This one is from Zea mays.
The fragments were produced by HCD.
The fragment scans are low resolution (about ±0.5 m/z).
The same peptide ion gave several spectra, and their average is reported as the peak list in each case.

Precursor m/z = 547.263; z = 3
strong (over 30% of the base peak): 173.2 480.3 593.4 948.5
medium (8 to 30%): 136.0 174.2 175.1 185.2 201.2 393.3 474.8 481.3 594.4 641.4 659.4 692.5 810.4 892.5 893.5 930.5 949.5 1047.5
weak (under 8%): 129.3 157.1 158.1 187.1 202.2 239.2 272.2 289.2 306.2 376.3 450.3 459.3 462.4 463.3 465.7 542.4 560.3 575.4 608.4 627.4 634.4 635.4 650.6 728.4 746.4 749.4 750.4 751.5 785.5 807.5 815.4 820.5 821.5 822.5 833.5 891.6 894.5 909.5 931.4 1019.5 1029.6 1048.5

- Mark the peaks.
  175.1 = y1 +R | 306.2 = y2 +M | 393.3 = y3 +S | 480.3 = y4 +S | 593.4 = y5 +I | 692.5 = y6 +V | 807.5 = y7 +D | 459.3 = b4 | 560.3 = b5 +T | 659.4 = b6 +V | 746.4 = b7 +S | 833.5 = b8 +S | 948.5 = b9 +D | 474.8 = b9^2 | 1047.5 = b10 +V | 157.1 = y1-H2O | 289.2 = y2-NH3 | 376.3 = y3-NH3 | 462.4 = y4-H2O | 463.3 = y4-NH3 | 575.4 = y5-H2O | 542.4 = b5-H2O | 641.4 = b6-H2O | 728.4 = b7-H2O | 815.4 = b8-H2O | 930.5 = b9-H2O | 1029.6 = b10-H2O | 481.3 = y4 iso1 | 594.4 = y5 iso1 | 931.4 = b9-H2O iso1 | 949.5 = b9 iso1 | 1048.5 = b10 iso1

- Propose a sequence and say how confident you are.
  YGTHTVSSDVISSMR, probability 99%

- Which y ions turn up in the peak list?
  y1, y2, y3, y4, y5, y6 and y7.

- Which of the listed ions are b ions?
  b4, b5, b6, b7, b8, b9 and b10.